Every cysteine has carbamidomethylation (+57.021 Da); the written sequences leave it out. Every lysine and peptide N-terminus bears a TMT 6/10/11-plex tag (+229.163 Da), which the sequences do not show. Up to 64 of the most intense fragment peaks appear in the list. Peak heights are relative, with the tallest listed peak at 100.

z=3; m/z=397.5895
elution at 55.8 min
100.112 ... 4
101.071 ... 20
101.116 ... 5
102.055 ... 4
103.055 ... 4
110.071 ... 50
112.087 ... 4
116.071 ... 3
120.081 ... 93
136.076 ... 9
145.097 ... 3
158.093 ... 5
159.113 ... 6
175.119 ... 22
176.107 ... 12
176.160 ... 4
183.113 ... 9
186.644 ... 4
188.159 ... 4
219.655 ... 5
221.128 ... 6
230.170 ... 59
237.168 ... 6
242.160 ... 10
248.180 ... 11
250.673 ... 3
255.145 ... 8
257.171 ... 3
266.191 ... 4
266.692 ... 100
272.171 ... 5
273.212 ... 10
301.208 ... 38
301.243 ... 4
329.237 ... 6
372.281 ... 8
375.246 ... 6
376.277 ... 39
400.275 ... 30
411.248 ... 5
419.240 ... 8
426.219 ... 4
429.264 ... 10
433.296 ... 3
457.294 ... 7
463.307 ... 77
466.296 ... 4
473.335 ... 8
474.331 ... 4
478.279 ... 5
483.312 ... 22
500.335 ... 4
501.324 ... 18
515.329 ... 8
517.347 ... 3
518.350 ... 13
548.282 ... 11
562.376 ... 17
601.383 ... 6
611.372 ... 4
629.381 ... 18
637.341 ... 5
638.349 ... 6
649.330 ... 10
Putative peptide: AVTQVSK
Posterior probability: 0.99
Other possibilities: none in contention
Elemental formula: C47[13C]8H97N11[15N]2O15 | Explained intensity: 40% | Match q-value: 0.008 | Protein: Insulin-like growth factor-binding protein 7 (IGFBP7, A0A8I3P1V2) | Taxon: Canis lupus | Measured neutral mass: 1189.747 Da | Stretches of unproven order: none
Peak assignments:
  463.307 y(2)
  230.170 cleaved tag
  376.277 y(1)
  301.208 b(1)
  400.275 b(2)
  483.312 b(3)-H2O
  101.071 Q immonium
  629.381 b(4)
  501.324 b(3)
  562.376 y(3)
  273.212 a(1)
  372.281 a(2)
  601.383 a(4)
  611.372 b(4)-H2O

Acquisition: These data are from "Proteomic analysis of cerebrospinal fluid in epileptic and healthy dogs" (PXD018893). Source organism: Canis lupus familiaris. Recorded for this sample: material: cerebrospinal fluid. The digesting enzyme was trypsin. Recorded on Q Exactive Plus.